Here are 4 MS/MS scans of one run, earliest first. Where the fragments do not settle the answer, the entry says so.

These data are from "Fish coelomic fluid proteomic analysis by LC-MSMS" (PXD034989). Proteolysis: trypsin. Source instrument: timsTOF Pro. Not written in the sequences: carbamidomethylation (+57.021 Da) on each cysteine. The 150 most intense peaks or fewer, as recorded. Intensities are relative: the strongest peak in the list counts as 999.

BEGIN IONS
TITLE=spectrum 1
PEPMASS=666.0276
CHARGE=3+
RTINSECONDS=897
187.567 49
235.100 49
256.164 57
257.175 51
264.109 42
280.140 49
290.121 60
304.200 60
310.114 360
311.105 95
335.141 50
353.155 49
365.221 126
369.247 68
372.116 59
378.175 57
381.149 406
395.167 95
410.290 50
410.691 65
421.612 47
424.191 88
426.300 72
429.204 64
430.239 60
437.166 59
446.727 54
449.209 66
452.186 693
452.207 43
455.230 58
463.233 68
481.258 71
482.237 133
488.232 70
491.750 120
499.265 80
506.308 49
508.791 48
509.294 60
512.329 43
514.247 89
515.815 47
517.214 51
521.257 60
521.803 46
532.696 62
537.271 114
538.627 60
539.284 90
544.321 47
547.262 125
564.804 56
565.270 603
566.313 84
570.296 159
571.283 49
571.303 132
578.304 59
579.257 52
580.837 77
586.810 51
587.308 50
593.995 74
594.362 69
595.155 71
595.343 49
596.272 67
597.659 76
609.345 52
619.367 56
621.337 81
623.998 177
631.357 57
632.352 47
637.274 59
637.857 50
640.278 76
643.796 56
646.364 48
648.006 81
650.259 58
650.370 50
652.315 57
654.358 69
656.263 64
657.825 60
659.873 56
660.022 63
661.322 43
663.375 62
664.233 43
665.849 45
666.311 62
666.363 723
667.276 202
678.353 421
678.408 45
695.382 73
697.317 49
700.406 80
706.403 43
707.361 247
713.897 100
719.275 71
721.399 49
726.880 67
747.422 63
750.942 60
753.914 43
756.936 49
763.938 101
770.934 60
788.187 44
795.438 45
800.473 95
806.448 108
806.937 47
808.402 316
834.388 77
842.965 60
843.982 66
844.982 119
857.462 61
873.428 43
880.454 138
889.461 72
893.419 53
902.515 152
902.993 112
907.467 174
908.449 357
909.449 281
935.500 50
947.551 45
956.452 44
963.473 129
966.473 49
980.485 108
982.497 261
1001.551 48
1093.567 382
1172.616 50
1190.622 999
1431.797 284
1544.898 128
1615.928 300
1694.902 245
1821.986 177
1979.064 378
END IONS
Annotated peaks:
mz,ion
499.265,y4
570.296,y5 +A
707.361,y6 +H
808.402,y7 +T
455.230,y8++ +T
980.485,y9 +A
1093.567,y10 +L
1190.622,y11 +P
1431.797,y13 +LK
1544.898,y14 +I
1615.928,y15 +A
843.982,y16++ +A
310.114,b3 +GDH
381.149,b4 +A
452.186,b5 +A
565.270,b6 +I
678.353,b7 +L
806.448,b8 +K
508.791,b10++ +PL
713.897,b14++
482.237,y4-NH3
1172.616,y11-H2O
586.810,y11-H2O++
763.938,y14-H2O++
547.262,b6-H2O
1694.902,b17-H2O
353.155,a4
424.191,a5
537.271,a6
660.022,parent-H2O+++
256.164,internal AAI
280.140,internal HAA
369.247,internal AAIL
395.167,internal DHAA
509.294,b10++ isotope
587.308,y11-H2O++ isotope
Candidate peptides: {"GDHAAILKPLATTHANTHK": "very strong, 99%"}
Calculated mass: 1995.0650 Da; Mass error: -2.0 ppm; Matched intensity: 43%; Backbone bonds with an ion: 13 of 18

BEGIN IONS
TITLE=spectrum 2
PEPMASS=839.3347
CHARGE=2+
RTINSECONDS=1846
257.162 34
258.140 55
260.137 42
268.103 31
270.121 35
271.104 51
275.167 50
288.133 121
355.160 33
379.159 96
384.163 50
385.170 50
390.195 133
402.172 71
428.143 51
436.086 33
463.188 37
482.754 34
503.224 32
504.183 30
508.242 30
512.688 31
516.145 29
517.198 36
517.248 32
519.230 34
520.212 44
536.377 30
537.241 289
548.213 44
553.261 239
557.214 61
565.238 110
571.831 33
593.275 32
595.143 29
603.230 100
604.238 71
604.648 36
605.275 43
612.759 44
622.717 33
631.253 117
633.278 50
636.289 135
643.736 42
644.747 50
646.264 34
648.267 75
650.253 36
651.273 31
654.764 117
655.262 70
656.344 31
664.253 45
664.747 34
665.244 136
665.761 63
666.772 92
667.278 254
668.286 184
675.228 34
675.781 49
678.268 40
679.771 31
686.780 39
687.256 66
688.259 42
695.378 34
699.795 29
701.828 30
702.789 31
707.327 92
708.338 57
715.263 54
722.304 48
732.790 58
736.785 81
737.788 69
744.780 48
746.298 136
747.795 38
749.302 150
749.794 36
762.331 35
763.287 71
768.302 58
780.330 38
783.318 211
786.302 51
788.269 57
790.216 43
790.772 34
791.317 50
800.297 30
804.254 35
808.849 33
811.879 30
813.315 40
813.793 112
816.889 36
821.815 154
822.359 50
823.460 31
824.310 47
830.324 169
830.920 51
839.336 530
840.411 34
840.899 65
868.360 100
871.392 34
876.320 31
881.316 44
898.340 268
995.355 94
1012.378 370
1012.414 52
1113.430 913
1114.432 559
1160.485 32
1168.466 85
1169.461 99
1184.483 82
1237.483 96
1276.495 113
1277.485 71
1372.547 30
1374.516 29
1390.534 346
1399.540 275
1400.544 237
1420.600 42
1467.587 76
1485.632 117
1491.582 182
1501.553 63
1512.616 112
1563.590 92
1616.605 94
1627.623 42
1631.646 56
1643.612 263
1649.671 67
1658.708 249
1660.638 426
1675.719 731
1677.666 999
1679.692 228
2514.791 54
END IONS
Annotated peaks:
mz,ion
275.167,y2 +QK
390.195,y3 +D
553.261,y4 +Y
783.318,y6 +DD
898.340,y7 +D
1012.378,y8 +N
1113.430,y9 +T
557.214,y9++
1276.495,y10 +Y
1390.534,y11 +N
1491.582,y12 +T
746.298,y12++
288.133,b2 +WT
402.172,b3 +N
565.238,b4 +Y
780.330,b6 +TN
257.162,y2-H2O
258.140,y2-NH3
881.316,y7-NH3
995.355,y8-NH3
687.256,y11-NH3++
270.121,b2-H2O
384.163,b3-H2O
548.213,b4-NH3
648.267,b5-H2O
260.137,a2
537.241,a4
830.324,parent-H2O++
839.336,parent++
1677.666,parent
379.159,internal TNY
1114.432,y9 isotope
Candidate peptides: {"WTNYTNDDDYDQK": "very strong, 99%"}
Calculated mass: 1676.6591 Da; Mass error: -2.5 ppm; Matched intensity: 43%; Backbone bonds with an ion: 10 of 12

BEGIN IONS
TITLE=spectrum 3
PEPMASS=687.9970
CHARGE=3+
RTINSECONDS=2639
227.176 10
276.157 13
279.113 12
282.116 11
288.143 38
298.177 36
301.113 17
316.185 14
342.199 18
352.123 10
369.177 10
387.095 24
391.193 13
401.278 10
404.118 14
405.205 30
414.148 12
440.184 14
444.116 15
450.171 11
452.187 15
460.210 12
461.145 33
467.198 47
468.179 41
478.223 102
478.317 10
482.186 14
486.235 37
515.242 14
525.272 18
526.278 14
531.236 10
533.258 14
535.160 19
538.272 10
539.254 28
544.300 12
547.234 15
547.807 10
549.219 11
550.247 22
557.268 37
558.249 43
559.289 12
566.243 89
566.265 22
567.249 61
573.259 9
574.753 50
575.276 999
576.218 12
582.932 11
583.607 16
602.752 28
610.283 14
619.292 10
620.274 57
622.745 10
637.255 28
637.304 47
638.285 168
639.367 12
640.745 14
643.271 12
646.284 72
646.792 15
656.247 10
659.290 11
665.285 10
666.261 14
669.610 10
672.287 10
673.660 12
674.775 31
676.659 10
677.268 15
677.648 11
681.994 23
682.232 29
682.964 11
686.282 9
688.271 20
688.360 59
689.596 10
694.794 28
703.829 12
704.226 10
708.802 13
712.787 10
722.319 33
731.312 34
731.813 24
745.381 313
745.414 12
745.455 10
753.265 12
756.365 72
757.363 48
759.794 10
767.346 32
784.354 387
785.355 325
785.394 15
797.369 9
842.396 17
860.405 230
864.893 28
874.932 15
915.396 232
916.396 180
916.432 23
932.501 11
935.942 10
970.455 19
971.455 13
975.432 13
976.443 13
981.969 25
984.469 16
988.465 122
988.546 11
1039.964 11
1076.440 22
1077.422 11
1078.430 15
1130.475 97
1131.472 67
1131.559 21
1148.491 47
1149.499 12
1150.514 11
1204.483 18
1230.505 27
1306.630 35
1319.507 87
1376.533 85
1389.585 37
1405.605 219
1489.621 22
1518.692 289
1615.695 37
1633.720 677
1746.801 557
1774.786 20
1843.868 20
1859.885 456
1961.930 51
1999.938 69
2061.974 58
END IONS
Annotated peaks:
mz,ion
405.205,y3 +ETR
975.432,y8
566.265,y9++ +R
646.284,y10++ +C
1405.605,y11 +N
1518.692,y12 +I
1633.720,y13 +D
1746.801,y14 +L
1859.885,y15 +L
316.185,b3 +TTL
544.300,b5 +LD
557.268,y9-H2O++
694.794,y11-NH3++
1615.695,y13-H2O
864.893,y14-H2O++
298.177,b3-H2O
639.367,b6-H2O
681.994,parent-H2O+++
2061.974,parent
342.199,internal LLD
976.443,y8 isotope
Candidate peptides: {"TTLLDINCRPQETDETR": "very strong, 99%"}
Calculated mass: 2060.9797 Da; Mass error: -5.1 ppm; Matched intensity: 31%; Backbone bonds with an ion: 9 of 16; Protein match: Zona pellucida protein AX 4 isoform X1 (zpax4, A0A9Q9WGF7); Protein positions: 762-778
Another precursor seems to contribute: SGHGQVAFMCQDGIPSSER, 3+, precursor 688.30. Ions: b3 282.116, y3 391.193, b5 467.198, y4 478.223, y5 575.276, b7 637.304, y6 688.360, y7 745.381, y8 860.405, y9 988.465, y10 1148.491

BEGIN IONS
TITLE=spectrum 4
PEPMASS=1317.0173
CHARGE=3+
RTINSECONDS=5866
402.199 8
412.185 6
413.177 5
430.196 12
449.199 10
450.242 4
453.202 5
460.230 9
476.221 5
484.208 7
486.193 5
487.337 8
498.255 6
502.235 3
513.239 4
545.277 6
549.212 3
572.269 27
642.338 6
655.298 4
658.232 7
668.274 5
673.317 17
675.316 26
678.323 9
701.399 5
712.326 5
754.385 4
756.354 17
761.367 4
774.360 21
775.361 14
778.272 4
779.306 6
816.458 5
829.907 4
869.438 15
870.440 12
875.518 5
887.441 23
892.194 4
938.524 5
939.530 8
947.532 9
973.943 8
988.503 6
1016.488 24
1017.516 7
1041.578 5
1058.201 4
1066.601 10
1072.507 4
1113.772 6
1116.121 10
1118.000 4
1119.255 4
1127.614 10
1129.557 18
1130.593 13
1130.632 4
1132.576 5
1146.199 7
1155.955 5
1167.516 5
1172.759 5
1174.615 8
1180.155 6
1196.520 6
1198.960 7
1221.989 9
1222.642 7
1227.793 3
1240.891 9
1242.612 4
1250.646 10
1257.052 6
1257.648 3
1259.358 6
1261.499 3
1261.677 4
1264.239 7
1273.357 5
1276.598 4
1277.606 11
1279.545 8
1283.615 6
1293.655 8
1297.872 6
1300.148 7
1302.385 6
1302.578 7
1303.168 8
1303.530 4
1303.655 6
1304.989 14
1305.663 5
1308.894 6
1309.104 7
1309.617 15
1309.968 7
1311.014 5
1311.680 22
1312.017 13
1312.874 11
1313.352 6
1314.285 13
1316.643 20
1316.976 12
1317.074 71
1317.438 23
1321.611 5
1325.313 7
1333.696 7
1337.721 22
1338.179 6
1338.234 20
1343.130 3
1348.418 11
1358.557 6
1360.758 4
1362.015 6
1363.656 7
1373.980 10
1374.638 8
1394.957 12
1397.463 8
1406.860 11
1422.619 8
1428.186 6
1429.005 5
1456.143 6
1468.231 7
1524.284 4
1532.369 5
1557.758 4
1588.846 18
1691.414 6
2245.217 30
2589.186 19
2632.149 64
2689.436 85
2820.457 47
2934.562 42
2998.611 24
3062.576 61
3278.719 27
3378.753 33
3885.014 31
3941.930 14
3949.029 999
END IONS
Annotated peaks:
mz,ion
678.323,y6
1360.758,y12
2245.217,y20
2689.436,y24
2820.457,y25 +M
3062.576,y27 +EI
430.196,b5
572.269,b7 +AA
673.317,b8 +T
774.360,b9 +T
887.441,b10 +I
1016.488,b11 +E
1129.557,b12 +I
412.185,b5-H2O
655.298,b8-H2O
756.354,b9-H2O
869.438,b10-H2O
1242.612,b13-H2O
402.199,a5
1311.014,parent-H2O+++
3949.029,parent
502.235,internal PGTVM[+15.9949]
775.361,b9 isotope
870.440,b10-H2O isotope
Candidate peptides: {"GTEAAAATTIEIMPM[+15.9949]SLPGTVM[+15.9949]LNRPFLVLIVEDSTK": "moderate, 75%", "GTEAAAATTIEIM[+15.9949]PMSLPGTVM[+15.9949]LNRPFLVLIVEDSTK": "very weak, 10%"}